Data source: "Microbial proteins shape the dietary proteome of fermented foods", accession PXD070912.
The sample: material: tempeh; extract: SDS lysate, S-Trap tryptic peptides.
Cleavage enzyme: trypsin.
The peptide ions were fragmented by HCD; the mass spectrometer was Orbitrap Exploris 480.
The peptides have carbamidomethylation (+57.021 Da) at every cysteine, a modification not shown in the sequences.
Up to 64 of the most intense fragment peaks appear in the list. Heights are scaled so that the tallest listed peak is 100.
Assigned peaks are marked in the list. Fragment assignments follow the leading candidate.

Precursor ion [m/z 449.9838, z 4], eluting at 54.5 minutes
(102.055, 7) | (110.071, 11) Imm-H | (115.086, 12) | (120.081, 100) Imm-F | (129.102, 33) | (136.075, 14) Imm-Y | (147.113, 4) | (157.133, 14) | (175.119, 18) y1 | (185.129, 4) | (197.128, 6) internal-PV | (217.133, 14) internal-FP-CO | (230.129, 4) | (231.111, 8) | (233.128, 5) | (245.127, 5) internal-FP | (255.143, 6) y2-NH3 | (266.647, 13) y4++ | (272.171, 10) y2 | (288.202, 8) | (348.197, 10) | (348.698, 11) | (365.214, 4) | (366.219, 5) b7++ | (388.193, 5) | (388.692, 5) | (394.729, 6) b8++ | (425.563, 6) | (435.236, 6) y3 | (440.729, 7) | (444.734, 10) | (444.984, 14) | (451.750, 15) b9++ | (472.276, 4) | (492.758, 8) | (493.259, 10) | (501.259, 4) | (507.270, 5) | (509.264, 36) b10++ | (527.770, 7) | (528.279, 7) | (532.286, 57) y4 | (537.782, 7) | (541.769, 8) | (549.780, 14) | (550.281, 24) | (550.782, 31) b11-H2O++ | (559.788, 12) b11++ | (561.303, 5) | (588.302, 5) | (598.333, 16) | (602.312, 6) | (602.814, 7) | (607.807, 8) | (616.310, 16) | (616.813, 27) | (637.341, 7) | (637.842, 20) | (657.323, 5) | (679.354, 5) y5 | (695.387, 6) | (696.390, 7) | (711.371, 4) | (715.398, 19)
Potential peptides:
1. HARPVLGGNDTFPYPR (almost certain, 99%)
Theoretical neutral mass: 1795.9118 Da | Observed mass: 1795.906 Da | Specificity: one end was not made by the enzyme | Order not shown by the fragments: H1-G7